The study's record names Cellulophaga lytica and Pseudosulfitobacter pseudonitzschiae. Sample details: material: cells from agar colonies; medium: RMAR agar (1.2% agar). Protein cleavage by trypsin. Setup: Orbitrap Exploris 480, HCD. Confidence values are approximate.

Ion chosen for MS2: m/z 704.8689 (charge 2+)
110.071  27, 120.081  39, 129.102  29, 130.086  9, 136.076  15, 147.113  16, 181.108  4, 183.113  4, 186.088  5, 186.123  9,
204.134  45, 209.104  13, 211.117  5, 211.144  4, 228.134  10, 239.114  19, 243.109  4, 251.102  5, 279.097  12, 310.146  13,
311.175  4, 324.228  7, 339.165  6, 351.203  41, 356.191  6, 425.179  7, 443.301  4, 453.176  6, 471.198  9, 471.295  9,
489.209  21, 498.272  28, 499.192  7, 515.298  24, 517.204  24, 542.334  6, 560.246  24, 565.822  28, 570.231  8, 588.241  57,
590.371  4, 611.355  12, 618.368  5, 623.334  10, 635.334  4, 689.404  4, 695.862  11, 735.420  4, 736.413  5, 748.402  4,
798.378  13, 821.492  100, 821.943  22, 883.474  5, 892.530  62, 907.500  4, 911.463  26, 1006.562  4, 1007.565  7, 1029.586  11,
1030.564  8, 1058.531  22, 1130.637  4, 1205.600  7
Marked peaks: [(821.492, "y7"), (892.530, "y8"), (588.241, "b5"), (204.134, "y2"), (351.203, "y3"), (120.081, "imm(F)"), (129.102, "y1-H2O"), (565.822, "y10++"), (498.272, "y4"), (110.071, "imm(H)"), (911.463, "b8"), (517.204, "b4"), (515.298, "y9++"), (560.246, "a5"), (1058.531, "b9"), (489.209, "a4"), (239.114, "int(TH)"), (147.113, "y1"), (136.076, "imm(Y)"), (209.104, "int(HA)"), (798.378, "b7"), (279.097, "b2"), (611.355, "y5"), (1029.586, "y9"), (695.862, "p-H2O++"), (623.334, "y11++"), (130.086, "y1-NH3"), (186.123, "y2-H2O"), (471.295, "int(PLLF)"), (570.231, "b5-H2O"), (324.228, "int(PLL)"), (425.179, "int(DTHA)"), (499.192, "b4-H2O"), (1205.600, "b10"), (618.368, "int(PLLFF)"), (251.102, "a2"), (1130.637, "y10"), (211.144, "int(PL)"), (181.108, "int(HA-CO)")]
Call: YDTHAPLLFFGK (0.99)
Modifications: none
Formula: C69H97N15O17
Theoretical neutral mass: 1407.7187 Da
Precursor error: +3.2 ppm
Matched intensity: 84%
Protein: Type I phosphodiesterase/nucleotide pyrophosphatase (Celly_2080, F0REC6)
Precursor neutral mass: 1407.723 Da